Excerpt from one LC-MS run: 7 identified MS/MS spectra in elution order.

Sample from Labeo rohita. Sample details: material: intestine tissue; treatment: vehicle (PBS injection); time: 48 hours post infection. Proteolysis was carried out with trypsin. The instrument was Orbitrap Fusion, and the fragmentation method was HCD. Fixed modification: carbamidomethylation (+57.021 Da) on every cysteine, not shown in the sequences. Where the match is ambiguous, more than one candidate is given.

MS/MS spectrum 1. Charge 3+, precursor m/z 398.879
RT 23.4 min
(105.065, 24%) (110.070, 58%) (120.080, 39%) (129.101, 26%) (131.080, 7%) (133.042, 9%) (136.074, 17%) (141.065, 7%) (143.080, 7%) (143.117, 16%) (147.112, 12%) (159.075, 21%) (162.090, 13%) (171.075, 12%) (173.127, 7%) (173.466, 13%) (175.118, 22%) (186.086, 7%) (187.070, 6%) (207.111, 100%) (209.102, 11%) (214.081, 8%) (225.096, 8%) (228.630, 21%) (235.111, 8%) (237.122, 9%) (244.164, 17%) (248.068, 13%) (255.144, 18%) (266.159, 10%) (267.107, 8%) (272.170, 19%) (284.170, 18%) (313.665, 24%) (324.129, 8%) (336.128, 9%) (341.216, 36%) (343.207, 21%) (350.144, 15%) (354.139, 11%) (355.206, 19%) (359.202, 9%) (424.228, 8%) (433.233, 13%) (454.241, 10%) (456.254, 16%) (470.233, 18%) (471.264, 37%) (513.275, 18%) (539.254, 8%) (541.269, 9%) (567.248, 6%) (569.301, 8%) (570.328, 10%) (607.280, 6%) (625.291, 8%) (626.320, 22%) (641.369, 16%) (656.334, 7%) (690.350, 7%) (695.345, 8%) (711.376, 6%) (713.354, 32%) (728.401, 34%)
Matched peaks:
y1: 175.12
y2: 272.17
y3: 343.21
y4: 471.26
y5: 570.33
y6: 641.37
y7: 728.40
y8 2+: 433.23
y10 2+: 541.27
b6: 625.29
y2-NH3: 255.14
y4-NH3: 454.24
y7-NH3: 711.38
y8-H2O 2+: 424.23
b6-H2O: 607.28
a2: 173.13
internal SEH-H2O: 336.13
internal SEH: 354.14
immonium H: 110.07
Best match: LSEHSAVQAPR 99%
Modified residues: none | Monoisotopic mass: 1193.6153 Da | Share of listed intensity explained: 31% | Protein: Sorbin and SH3 domain-containing 1-like isoform X1 (ROHU_036382, A0A498N6L4) | Neutral mass: 1193.615 Da | Order not fixed by the main ion series: S2-E3
Probably mixed in: SFSCGSVDAHK, 3+, precursor 398.85. Ions: y1 147.11, y2 284.17, y3 355.21, y4 470.23, y5 569.30, y6 656.33, y7 713.35

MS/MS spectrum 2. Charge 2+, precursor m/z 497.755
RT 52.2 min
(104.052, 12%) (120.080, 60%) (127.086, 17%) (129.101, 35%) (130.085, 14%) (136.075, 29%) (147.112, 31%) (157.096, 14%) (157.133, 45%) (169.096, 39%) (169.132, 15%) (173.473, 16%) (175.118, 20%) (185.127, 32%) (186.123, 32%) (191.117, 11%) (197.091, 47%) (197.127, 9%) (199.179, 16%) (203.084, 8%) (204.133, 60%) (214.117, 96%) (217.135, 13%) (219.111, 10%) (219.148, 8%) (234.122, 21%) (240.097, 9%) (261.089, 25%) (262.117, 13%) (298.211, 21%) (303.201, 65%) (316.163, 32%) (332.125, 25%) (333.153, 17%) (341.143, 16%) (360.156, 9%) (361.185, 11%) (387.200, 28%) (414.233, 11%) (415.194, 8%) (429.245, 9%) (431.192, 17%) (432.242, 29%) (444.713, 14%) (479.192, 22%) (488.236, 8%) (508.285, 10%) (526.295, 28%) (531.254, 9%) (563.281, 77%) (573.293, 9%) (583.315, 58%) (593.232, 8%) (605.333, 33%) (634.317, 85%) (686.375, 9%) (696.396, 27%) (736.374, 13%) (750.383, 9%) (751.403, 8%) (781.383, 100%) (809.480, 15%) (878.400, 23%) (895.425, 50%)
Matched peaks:
y1: 147.11
y2: 204.13
y3: 303.20
y4: 432.24
y5: 563.28
y6: 634.32
y7: 781.38
y8: 895.43
b2: 214.12
b3: 361.19
y1-H2O: 129.10
y1-NH3: 130.09
y4-H2O: 414.23
y8-NH3: 878.40
b2-NH3: 197.09
b4-NH3: 415.19
a2: 186.12
internal VG: 157.10
internal FA-CO: 191.12
internal AM: 203.08
internal FA: 219.11
internal NF-CO: 234.12
internal ME: 261.09
internal NF: 262.12
internal AME: 332.13
internal NFA: 333.15
internal MEV: 360.16
internal AMEV: 431.19
internal FAME: 479.19
immonium M: 104.05
immonium F: 120.08
Best match: VNFAMEVGK 99%
Modified residues: none | Monoisotopic mass: 993.4954 Da | Share of listed intensity explained: 62% | Protein: Pyruvate kinase (H4Q32_013535, A0ABQ8LST0) | Neutral mass: 993.495 Da | Order not fixed by the main ion series: none
Probably mixed in: AILLGPPGAGK, 2+, precursor 497.31. Ions: b2 185.13, b3 298.21, y5 429.25, y6 526.30, y7 583.32, y8 696.40, y9 809.48

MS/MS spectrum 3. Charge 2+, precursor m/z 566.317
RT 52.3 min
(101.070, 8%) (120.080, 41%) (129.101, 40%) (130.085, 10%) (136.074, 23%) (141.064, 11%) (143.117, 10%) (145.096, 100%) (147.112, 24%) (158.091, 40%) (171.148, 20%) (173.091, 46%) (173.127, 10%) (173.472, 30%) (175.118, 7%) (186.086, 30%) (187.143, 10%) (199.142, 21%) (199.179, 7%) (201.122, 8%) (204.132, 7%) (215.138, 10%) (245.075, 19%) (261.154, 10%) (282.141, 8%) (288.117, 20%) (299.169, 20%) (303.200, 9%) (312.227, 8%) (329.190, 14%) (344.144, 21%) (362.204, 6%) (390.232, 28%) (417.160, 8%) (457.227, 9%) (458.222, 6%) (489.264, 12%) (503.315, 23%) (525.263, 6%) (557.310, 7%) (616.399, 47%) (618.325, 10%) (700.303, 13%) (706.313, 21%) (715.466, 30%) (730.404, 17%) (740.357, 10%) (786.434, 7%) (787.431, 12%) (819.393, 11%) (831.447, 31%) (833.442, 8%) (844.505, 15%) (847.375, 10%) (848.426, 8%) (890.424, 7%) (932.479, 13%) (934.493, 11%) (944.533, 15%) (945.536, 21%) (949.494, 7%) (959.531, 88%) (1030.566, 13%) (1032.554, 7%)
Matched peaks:
y1: 147.11
y3: 303.20
y4: 390.23
y5: 503.32
y6: 616.40
y7: 715.47
y8: 844.51
y9: 959.53
y10: 1030.57
b2: 173.09
b3: 288.12
b4: 417.16
y1-H2O: 129.10
y1-NH3: 130.09
a2: 145.10
p-H2O 2+: 557.31
internal DEV: 344.14
internal DEVL: 457.23
Best match: TADEVLISGVK 99%
Modified residues: none | Monoisotopic mass: 1130.6183 Da | Share of listed intensity explained: 46% | Protein: Ribosome-binding 1-like isoform X1 (ROHU_030648, A0A498LQ72) | Neutral mass: 1130.619 Da | Order not fixed by the main ion series: G9-V10

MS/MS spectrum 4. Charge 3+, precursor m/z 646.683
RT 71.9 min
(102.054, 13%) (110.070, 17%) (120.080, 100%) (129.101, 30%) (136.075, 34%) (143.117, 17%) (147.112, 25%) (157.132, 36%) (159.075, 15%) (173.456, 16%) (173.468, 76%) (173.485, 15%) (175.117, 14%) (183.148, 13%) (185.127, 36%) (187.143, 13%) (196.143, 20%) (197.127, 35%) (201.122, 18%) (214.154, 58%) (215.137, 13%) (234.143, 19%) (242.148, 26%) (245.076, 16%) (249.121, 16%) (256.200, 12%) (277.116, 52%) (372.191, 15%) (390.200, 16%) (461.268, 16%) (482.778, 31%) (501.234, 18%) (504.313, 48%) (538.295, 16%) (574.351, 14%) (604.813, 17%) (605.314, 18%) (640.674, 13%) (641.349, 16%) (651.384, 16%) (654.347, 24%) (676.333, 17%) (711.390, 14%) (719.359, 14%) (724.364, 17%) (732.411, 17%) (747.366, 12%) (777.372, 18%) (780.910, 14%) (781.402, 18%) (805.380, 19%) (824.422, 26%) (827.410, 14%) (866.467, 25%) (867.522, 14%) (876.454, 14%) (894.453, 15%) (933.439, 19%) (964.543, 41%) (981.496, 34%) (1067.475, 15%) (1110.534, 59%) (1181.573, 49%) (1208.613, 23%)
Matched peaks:
y1: 147.11
y2: 234.14
y4: 461.27
y5: 574.35
y9: 964.54
y9 2+: 482.78
y11: 1208.61
y11 2+: 604.81
y12 2+: 654.35
b2: 242.15
y1-H2O: 129.10
y10-H2O 2+: 538.30
b3-NH3: 372.19
b4-NH3: 501.23
b10-H2O: 1110.53
a2: 214.15
p-H2O 3+: 640.67
internal IFE: 390.20
immonium E: 102.05
immonium H: 110.07
immonium F: 120.08
y11 2+ M+1: 605.31
Best match: QIFELVDEPGHVLVQSK 99%
Modified residues: none | Monoisotopic mass: 1937.0258 Da | Share of listed intensity explained: 39% | Protein: Multifunctional ADE2 isoform X2 (ROHU_020657, A0A498MUQ6) | Neutral mass: 1937.027 Da | Order not fixed by the main ion series: Q1-I2, F3-L5, D7-E8, P9-V12, V14-Q15

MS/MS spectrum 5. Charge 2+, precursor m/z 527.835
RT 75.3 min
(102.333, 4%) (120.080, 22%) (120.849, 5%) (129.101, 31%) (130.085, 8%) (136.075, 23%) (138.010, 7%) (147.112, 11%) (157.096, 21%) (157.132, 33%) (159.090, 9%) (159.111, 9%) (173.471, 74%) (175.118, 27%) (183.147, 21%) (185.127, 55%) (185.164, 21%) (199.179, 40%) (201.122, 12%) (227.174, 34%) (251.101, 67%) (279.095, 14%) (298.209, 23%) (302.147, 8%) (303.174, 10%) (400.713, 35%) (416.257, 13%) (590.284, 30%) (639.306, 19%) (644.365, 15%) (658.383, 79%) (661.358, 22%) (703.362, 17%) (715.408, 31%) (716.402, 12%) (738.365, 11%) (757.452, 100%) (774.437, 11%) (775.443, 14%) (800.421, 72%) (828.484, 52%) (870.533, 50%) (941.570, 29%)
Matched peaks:
y1: 175.12
y2: 303.17
y3: 416.26
y5: 658.38
y6: 757.45
y7: 870.53
y8: 941.57
b2: 185.13
b3: 298.21
a2: 157.13
Best match: LAIVEILQR 99%
Modified residues: none | Monoisotopic mass: 1053.6546 Da | Share of listed intensity explained: 35% | Neutral mass: 1053.655 Da | Order not fixed by the main ion series: E5-I6

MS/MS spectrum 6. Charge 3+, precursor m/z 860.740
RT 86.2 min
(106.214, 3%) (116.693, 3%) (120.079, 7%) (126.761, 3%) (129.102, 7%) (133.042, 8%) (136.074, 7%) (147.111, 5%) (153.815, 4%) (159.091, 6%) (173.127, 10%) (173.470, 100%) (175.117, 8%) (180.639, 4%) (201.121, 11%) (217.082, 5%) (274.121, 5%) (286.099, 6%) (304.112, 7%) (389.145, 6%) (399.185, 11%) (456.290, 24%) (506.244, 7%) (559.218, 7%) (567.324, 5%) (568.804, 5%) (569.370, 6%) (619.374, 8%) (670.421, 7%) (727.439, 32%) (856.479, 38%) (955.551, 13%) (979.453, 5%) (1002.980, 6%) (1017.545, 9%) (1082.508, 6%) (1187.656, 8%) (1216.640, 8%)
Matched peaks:
y1: 175.12
y4: 456.29
y5: 569.37
y6: 670.42
y7: 727.44
y8: 856.48
y9: 955.55
y11: 1216.64
y21 2+: 1082.51
b2: 217.08
b3: 304.11
b3-H2O: 286.10
b4-H2O: 399.19
b5-H2O: 559.22
internal SI-CO: 173.13
internal SI: 201.12
internal IC: 274.12
immonium F: 120.08
immonium C(cam): 133.04
Best match: SESICPFGDGASGVCTVEGTLPLAR 90%
Modified residues: only the fixed ones | Monoisotopic mass: 2579.1996 Da | Share of listed intensity explained: 52% | Neutral mass: 2579.198 Da | Order not fixed by the main ion series: S1-E2, C5-V14, C15-T16, P22-A24

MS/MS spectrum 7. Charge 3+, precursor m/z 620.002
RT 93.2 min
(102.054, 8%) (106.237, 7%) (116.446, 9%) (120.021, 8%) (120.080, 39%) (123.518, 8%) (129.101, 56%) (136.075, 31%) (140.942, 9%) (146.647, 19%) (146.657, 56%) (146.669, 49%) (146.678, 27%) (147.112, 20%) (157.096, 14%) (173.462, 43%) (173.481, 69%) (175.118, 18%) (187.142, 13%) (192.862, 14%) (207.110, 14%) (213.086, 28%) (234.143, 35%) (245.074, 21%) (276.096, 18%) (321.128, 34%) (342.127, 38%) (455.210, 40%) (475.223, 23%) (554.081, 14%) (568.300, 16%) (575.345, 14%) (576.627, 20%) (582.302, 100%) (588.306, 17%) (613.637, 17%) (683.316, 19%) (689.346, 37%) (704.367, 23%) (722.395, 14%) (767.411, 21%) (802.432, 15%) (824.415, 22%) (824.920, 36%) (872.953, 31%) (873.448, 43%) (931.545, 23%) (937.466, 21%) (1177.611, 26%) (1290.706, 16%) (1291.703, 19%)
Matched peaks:
y1: 147.11
y2: 234.14
y5: 575.35
y8: 931.55
y10: 1177.61
y11: 1290.71
y14 2+: 824.42
y15 2+: 872.95
y15 3+: 582.30
b4: 455.21
b5: 568.30
y1-H2O: 129.10
immonium E: 102.05
y14 2+ M+1: 824.92
y15 2+ M+1: 873.45
y11 M+1: 1291.70
Best match: IPDEIIDMVKEEVLSK 99%
Modified residues: none | Monoisotopic mass: 1856.9805 Da | Share of listed intensity explained: 38% | Neutral mass: 1856.984 Da | Order not fixed by the main ion series: D3-E4, D7-M8, V9-E11, E12-L14